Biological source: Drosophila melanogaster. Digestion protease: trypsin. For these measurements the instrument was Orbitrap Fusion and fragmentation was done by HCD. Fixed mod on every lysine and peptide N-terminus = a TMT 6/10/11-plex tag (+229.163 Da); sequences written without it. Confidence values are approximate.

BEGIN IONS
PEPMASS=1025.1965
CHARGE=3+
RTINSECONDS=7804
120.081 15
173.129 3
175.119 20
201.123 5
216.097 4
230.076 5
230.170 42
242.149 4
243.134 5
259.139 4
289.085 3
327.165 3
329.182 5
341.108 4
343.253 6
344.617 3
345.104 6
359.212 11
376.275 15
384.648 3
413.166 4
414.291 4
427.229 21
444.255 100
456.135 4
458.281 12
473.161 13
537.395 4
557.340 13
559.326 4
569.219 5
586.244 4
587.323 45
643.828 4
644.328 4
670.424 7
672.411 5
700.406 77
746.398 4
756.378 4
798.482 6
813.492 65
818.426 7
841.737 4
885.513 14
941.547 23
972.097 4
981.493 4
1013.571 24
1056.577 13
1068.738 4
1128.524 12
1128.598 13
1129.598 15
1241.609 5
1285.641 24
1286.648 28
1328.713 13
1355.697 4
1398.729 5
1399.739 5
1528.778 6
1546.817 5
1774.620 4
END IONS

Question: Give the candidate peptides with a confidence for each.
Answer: EVELLQDNDIEFASLDGASQLLPATR (prob. 99%)

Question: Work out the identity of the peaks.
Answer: imm(F) (120.08), internal-SL-CO (173.13), y1 (175.12), internal-SL (201.12), internal-SQ (216.10), internal-DN (230.08), whole tag (230.17), internal-LQ (242.15), internal-EL (243.13), y2-NH3 (259.14), internal-SQL (329.18), internal-DND (345.10), b1 (359.21), y4-NH3 (427.23), y4 (444.26), b2 (458.28), internal-QDND (473.16), y5 (557.34), a3 (559.33), b3 (587.32), y6 (670.42), a4 (672.41), b4 (700.41), y7 (798.48), b5 (813.49), y8 (885.51), b6 (941.55), y10 (1013.57), b7 (1056.58), y11 (1128.60), y11 M+1 (1129.60), b9 (1285.64), b9 M+1 (1286.65), y13 (1328.71), b10 (1398.73), y14 (1399.74), y15 (1546.82)

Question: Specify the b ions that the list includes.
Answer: b1, b2, b3, b4, b5, b6, b7, b9 and b10.